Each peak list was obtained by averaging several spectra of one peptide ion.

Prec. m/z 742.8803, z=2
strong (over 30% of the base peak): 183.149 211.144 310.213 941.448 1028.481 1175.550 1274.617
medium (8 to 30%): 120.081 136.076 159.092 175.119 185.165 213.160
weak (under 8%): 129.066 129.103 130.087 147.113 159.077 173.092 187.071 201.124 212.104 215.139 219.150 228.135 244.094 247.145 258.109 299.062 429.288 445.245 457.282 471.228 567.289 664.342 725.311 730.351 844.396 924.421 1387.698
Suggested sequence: PLVFSPNYYQTR 99%
Explained intensity: 86%
Species: Escherichia coli
Assigned peaks: 120.08 -> immonium F; 136.08 -> immonium Y; 175.12 -> y1; 183.15 -> a2; 185.17 -> LV-CO internal; 211.14 -> b2; 212.10 -> PN internal; 213.16 -> LV internal; 219.15 -> VF-CO internal; 247.15 -> VF internal; 310.21 -> b3; 429.29 -> a4; 457.28 -> b4; 471.23 -> y7(2+); 567.29 -> y4; 730.35 -> y5; 844.40 -> y6; 924.42 -> y7-NH3; 941.45 -> y7; 1028.48 -> y8; 1175.55 -> y9; 1274.62 -> y10; 1387.70 -> y11

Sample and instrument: Species of origin: Escherichia coli. Frag. method: HCD.